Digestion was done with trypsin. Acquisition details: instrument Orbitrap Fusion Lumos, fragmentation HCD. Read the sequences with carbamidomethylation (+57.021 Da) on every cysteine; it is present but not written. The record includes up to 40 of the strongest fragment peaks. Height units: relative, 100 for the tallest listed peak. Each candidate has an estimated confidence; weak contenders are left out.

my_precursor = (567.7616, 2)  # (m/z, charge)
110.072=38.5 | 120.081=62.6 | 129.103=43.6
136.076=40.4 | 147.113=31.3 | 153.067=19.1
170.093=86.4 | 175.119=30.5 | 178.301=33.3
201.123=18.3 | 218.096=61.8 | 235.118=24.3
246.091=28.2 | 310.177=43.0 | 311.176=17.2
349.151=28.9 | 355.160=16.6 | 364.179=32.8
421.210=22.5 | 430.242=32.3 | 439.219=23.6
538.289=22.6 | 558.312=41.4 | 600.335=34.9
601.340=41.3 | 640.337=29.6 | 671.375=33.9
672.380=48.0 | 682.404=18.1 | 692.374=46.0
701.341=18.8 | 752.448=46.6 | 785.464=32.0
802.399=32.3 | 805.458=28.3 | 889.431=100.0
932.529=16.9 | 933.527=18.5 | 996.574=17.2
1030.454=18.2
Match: no confident match